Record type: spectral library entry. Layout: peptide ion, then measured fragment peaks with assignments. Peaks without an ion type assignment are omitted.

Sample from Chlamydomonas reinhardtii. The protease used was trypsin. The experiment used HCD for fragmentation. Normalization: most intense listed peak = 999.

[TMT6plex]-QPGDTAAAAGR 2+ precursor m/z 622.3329
<pre>
{112.087, 37} imm(R-NH3)
{115.086, 26} int. AA-CO
{143.081, 11} int. AA
{155.081, 10} int. PG
{157.108, 19} y1-H2O
{158.092, 106} y1-NH3
{175.118, 170} y1
{215.113, 69} y2-NH3
{230.169, 612} intact tag
{232.139, 39} y2
{270.107, 97} int. PGD
{286.149, 60} y3-NH3
{303.176, 31} y3
{315.164, 21} int. TAAA
{330.232, 548} a1
{357.186, 27} y4-NH3
{358.227, 731} b1
{371.154, 41} int. PGDT
{374.213, 34} y4
{442.190, 40} int. PGDTA
{443.720, 26} y10^2
{445.250, 38} y5
{513.228, 54} int. PGDTAA
{516.287, 54} y6
{613.325, 28} precursor-H2O^2
{613.816, 76} precursor-NH3^2
{617.334, 529} y7
{627.327, 166} b4
{710.364, 22} b5-H2O
{715.333, 23} y8-NH3
{728.375, 68} b5
{732.357, 37} y8
{789.382, 77} y9
{799.411, 98} b6
{868.427, 37} y10-H2O
{869.405, 68} y10-NH3
{870.447, 114} b7
{886.433, 999} y10
{941.484, 73} b8
{1012.521, 28} b9
</pre>
How sure: firm

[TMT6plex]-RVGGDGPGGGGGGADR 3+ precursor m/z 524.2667
<pre>
{112.087, 275} imm(R-NH3)
{115.050, 50} int. GG
{155.081, 82} int. GP
{157.108, 24} y1-H2O
{158.092, 147} y1-NH3
{172.071, 25} int. GGG
{175.119, 737} y1
{193.639, 67} b1^2
{212.103, 65} int. GPG
{230.077, 26} int. GGD
{230.170, 210} intact tag
{272.136, 24} y2-H2O
{273.119, 103} y2-NH3
{290.145, 24} y2
{300.194, 21} b4^2
{326.145, 28} int. PGGGG
{357.708, 999} b5^2
{377.705, 23} b6-NH3^2
{386.219, 122} b6^2
{386.271, 31} b1
{400.686, 21} y10^2
{418.204, 28} y4
{434.745, 67} b7^2
{463.257, 93} b8^2
{468.313, 87} b2-NH3
{475.225, 73} y5
{491.767, 111} b9^2
{515.222, 25} y13^2
{520.276, 99} b10^2
{532.247, 101} y6
{548.788, 23} b11^2
{577.298, 114} b12^2
{582.355, 136} b4-NH3
{589.267, 136} y7
{599.380, 67} b4
{605.809, 159} b13^2
{646.289, 216} y8
{697.382, 219} b5-NH3
{698.841, 20} b15^2
{703.311, 544} y9
{714.408, 215} b5
{754.404, 271} b6-NH3
{771.429, 117} b6
{800.364, 132} y10
{839.376, 26} y11-H2O
{857.385, 335} y11
{1086.456, 23} y14
</pre>
How sure: firm